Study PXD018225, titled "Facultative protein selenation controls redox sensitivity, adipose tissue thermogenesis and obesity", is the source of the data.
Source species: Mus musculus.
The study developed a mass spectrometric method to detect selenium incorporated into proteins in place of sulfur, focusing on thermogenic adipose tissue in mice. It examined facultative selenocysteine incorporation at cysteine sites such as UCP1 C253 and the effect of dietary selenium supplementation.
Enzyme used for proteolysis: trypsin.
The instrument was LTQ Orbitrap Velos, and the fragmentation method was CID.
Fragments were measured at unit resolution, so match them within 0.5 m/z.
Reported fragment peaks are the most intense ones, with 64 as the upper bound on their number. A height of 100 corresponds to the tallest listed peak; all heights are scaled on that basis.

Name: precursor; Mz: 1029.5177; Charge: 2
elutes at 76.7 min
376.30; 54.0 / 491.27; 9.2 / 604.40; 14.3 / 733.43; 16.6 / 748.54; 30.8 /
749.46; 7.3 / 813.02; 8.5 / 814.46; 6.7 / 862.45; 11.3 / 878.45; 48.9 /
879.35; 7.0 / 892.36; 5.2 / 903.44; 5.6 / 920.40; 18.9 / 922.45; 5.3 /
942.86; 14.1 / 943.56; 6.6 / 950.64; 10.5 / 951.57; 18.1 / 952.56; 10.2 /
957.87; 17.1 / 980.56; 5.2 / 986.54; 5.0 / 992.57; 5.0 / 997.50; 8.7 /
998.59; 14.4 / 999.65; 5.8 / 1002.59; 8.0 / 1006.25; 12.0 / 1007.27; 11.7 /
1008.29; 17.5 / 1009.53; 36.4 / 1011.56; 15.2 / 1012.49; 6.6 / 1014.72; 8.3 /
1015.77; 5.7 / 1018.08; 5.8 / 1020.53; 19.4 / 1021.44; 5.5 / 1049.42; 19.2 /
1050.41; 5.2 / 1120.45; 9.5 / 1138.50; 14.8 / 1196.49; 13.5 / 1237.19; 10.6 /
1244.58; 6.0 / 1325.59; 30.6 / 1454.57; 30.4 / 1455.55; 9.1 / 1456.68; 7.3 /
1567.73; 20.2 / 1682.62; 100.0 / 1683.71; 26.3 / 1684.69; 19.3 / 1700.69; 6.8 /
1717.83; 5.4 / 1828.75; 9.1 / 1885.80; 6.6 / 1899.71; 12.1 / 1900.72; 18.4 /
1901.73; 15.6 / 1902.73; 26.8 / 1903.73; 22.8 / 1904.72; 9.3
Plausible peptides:
* [Acetyl]-MEMEK[TMT6plex]EFEEIDK[TMT6plex] [high]
Modified residues: acetylation on the N-terminus, a TMT 6/10/11-plex tag on K5 and a TMT 6/10/11-plex tag on K12
Chemical formula: C84[13C]8H146N16[15N]2O30S2
Precursor mass error: +5.1 ppm
Cleavages seen: 11 of 11
Organism: Mus musculus
Precursor neutral mass: 2057.021 Da
Order taken from the database: none
Ion assignments:
ion	m/z
b11	1682.62
y1	376.30
y10++	878.45
y6	1009.53
y8++	748.54
b8	1325.59
b9	1454.57
b11 13C	1683.71
b10	1567.73
p-H2O++	1020.53
b6	1049.42
b5	920.40
y4	733.43
y7	1138.50
y3	604.40
y11++	942.86
b7	1196.49
y5	862.45
y2	491.27
b9 13C	1455.55
y9++	813.02
b5-NH3	903.44
a5	892.36
b6 13C	1050.41
y6-NH3	992.57